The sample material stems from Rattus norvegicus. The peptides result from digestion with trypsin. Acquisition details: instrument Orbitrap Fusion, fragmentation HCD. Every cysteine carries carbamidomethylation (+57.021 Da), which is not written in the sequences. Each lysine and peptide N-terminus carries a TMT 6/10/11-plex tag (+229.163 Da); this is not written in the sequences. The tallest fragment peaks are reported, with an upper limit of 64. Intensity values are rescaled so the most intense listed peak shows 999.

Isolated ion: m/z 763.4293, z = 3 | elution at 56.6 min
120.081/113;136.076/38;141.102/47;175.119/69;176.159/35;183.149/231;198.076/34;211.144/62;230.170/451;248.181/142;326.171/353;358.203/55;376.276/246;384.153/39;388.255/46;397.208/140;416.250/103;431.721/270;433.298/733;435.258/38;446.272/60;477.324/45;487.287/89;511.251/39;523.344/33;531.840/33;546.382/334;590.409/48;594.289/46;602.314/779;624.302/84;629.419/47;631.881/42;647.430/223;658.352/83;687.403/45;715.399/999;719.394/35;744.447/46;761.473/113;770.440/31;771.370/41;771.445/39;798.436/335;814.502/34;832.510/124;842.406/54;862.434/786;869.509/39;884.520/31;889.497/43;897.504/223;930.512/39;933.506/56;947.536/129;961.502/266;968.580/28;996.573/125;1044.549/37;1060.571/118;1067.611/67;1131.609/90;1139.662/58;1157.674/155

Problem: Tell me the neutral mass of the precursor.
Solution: 2287.266 Da, from (m/z − 1.00728) × 3.

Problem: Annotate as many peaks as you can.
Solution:
183.149: internal PL-CO
211.144: internal PL
230.170: cleaved tag
326.171: internal PLD
376.276: y1
388.255: a1
397.208: internal APLD
416.250: b1
433.298: y2
487.287: b2
511.251: internal PLDAN
546.382: y3
602.314: b3
629.419: y4-H2O
647.430: y4
687.403: a4
715.399: b4
744.447: y5-NH3
761.473: y5
798.436: b5-CH4SO
814.502: y6-H2O
832.510: y6
862.434: b5
897.504: b6-CH4SO
930.512: y7-NH3
933.506: a6
947.536: y7
961.502: b6
996.573: b7-CH4SO
1060.571: b7
1067.611: b8-CH4SO
1131.609: b8
1139.662: y9-H2O
1157.674: y9

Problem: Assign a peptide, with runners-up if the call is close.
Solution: WADLM(ox)VVAPLDANTLGK
Probability: 99%

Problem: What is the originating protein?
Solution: Phosphopantothenoylcysteine decarboxylase (Ppcdc, A0A8I6A6H7), residues 151 to 167.

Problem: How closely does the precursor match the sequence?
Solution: The mass error is +0.4 ppm, as the calculated m/z is 763.4290.

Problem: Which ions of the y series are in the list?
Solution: y1, y2, y3, y4, y5, y6, y7 and y9.